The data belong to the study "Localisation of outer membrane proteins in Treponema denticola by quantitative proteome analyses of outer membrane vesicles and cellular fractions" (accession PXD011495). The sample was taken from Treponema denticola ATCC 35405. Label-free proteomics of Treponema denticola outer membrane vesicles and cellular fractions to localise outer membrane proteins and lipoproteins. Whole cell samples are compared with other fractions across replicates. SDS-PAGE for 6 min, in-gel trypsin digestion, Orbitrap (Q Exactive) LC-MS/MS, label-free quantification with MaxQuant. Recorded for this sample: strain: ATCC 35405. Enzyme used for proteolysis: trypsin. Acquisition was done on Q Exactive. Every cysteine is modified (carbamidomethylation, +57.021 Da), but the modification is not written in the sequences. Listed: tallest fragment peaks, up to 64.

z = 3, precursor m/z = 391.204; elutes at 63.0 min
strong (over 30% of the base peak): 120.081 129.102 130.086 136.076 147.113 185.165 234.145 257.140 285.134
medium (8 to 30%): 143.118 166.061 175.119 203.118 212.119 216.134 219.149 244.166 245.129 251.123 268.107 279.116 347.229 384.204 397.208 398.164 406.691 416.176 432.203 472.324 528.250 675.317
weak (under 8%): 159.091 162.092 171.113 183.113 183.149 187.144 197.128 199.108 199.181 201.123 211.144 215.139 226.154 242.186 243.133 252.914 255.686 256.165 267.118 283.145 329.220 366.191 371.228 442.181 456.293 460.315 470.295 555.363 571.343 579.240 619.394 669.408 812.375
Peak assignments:
| m/z | ion |
|---|---|
| 120.081 | imm(F) |
| 129.102 | y1-H2O |
| 130.086 | y1-NH3 |
| 136.076 | imm(Y) |
| 147.113 | y1 |
| 185.165 | a2 |
| 199.108 | y3 2+ |
| 216.134 | y2-H2O |
| 234.145 | y2 |
| 251.123 | internal FM-CO |
| 257.140 | internal FH-CO |
| 279.116 | internal FM |
| 285.134 | internal FH |
| 384.204 | internal VFH |
| 397.208 | y3 |
| 406.691 | y6 2+ |
| 416.176 | internal HFM |
| 432.203 | internal FHF |
| 442.181 | internal FMY |
| 528.250 | y4 |
| 579.240 | internal HFMY |
| 675.317 | y5 |
| 812.375 | y6 |
Assignment: LVFHFMYSK
Estimated confidence: 99%
Theoretical neutral mass: 1170.5896 Da | Bonds covered: 6 of 8 | From protein: Phosphomevalonate dehydratase large subunit-like domain-containing protein (TDE_2207, Q73KL1) | Residues: 97-105 | Taxon: Treponema denticola | Observed mass: 1170.590 Da | Order not shown by the fragments: L1-F3
Likely interfering peptide: LKEVLEILSK (3+, m/z 391.25): b2 242.186, y3 347.229, b3 371.228, y4 460.315, b4 470.295